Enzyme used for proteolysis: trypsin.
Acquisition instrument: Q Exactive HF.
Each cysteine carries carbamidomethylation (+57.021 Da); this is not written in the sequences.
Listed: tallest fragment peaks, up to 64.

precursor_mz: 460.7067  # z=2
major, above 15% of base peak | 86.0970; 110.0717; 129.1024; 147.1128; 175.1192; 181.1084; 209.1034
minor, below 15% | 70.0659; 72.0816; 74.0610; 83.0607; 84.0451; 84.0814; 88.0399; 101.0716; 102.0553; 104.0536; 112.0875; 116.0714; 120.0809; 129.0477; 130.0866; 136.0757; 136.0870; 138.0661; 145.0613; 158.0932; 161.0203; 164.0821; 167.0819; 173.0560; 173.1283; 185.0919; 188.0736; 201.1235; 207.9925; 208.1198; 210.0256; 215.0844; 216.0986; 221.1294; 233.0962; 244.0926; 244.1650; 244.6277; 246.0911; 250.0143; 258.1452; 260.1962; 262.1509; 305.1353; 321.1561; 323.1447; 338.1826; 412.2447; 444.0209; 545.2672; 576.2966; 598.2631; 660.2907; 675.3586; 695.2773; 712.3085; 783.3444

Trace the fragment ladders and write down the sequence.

A precursor at m/z 460.7067 with charge 2+ means a neutral mass of 919.399 Da.

y series (read from the C-terminus; start 19.018, water plus a proton):
y1 175.1192: +156.1014 = R
y2 338.1826: +163.0634 = Y
y4 598.2631: +260.0805 = a gap that fits E + M (order open)
y5 712.3085: +114.0454 = N
y6 783.3444: +71.0359 = A
The whole peptide (MH+) lies 137.06 above the last y ion, matching H

b series (read from the N-terminus; start 1.007, a proton):
b2 209.1034: +208.0961 = a gap that fits A + H (order open)
b3 323.1447: +114.0413 = N

Partial sequence: HAN[gap 260.0805]YR.

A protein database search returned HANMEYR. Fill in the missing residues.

The gap of 260.0805 is ME, calculated 260.083.
Whole peptide: calculated 919.397 Da, measured 919.399.

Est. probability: 0.99
Peak identities:
imm. E-H2O 84.0451
imm. E 102.0553
imm. M 104.0536
imm. H 110.0717
imm. R-NH3 112.0875
imm. Y 136.0757
y1-NH3 158.0932
y1 175.1192
a2 181.1084
b2 209.1034
internal NM 246.0911
b3-H2O 305.1353
y2-NH3 321.1561
b3 323.1447
y2 338.1826
y4 598.2631
y5-NH3 695.2773
y5 712.3085
y6 783.3444